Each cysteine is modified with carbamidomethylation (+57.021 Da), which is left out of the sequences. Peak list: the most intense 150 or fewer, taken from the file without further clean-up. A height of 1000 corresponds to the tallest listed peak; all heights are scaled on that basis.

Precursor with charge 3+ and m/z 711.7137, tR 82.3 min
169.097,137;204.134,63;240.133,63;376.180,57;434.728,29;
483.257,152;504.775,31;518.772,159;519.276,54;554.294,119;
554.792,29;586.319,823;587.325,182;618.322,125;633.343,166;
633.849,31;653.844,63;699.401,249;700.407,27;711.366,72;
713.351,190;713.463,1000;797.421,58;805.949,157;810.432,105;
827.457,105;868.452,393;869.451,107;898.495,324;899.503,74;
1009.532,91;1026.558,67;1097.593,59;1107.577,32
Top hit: KGDKAPAEAPAAQAQLPLGDGK 99%
Modified residues: none
Elemental formula: C92H153N27O31
Theoretical neutral mass: 2132.1226 Da
Explained intensity: 74%
Backbone bonds with an ion: 11 of 21
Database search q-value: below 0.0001
Source protein: SPOR domain-containing protein (PP_5077, Q88CV3)
Location: 284-305
Protein's organism: Pseudomonas putida
What each peak is:
ion	m/z
b2-17	169.097
y2	204.134
internal APA	240.133
y4	376.180
b9(2+)	434.728
b10(2+)	483.257
y10-18(2+)	504.775
b11(2+)	518.772
b11(2+) isotope	519.276
b12(2+)	554.294
b12(2+) isotope	554.792
y6	586.319
y6 isotope	587.325
b13(2+)	618.322
y13(2+)	633.343
y13(2+) isotope	633.849
b14(2+)	653.844
y7	699.401
y7 isotope	700.407
b8	797.421
y8-17	810.432
y8	827.457
b9	868.452
b9 isotope	869.451
y9	898.495
y9 isotope	899.503
y10-17	1009.532
y10	1026.558
y11	1097.593
b12	1107.577

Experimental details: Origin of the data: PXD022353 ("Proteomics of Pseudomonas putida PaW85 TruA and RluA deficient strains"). The sample was taken from Pseudomonas putida KT2440. Sample details: strain: PaW85 (KT2440 isogenic); material: whole cells; genotype: rluA deletion; medium: M9 glucose + casamino acids; time: mid-log phase. Digestion enzyme: trypsin. The experiment used LTQ Orbitrap XL as its mass spectrometer.